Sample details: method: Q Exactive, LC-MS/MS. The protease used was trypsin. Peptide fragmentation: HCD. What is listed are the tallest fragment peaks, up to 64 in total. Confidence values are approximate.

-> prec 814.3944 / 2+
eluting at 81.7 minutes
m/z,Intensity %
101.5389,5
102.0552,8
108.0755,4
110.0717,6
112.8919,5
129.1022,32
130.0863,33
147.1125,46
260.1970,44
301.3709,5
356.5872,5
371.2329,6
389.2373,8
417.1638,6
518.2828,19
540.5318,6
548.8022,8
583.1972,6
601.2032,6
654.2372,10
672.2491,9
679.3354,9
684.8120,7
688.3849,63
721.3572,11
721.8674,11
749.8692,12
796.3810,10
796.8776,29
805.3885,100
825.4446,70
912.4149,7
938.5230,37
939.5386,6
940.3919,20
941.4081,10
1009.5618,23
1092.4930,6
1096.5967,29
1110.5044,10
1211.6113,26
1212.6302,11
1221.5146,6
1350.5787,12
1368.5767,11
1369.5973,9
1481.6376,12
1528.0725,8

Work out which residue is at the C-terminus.
Lysine, K.

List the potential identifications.
1. EGTEDSALHGIEELK (confident)

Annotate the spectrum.
805.3885 -> parent-18^2; 825.4446 -> y7; 688.3849 -> y6; 147.1125 -> y1; 260.1970 -> y2; 938.5230 -> y8; 130.0863 -> y1-17; 129.1022 -> y1-18; 1096.5967 -> y10; 1211.6113 -> y11; 1009.5618 -> y9; 940.3919 -> b9; 518.2828 -> y4; 1350.5787 -> b13-18; 749.8692 -> y14^2; 1368.5767 -> b13; 721.3572 -> y13^2; 1110.5044 -> b11; 672.2491 -> b7-18; 102.0552 -> a1; 389.2373 -> y3; 548.8022 -> y10^2; 1221.5146 -> b12-18; 1092.4930 -> b11-18; 110.0717 -> imm. H; 417.1638 -> b4; 371.2329 -> y3-18; 601.2032 -> b6-18

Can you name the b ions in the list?
b4, b9, b11 and b13.

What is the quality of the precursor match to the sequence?
The calculated m/z equals 814.3941; accordingly, the error equals +0.3 ppm.

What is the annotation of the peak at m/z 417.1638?
m/z 417.1638 is identified as b4, representing the first 4 residues (EGTE), charge 1+.

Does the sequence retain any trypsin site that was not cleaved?
Zero.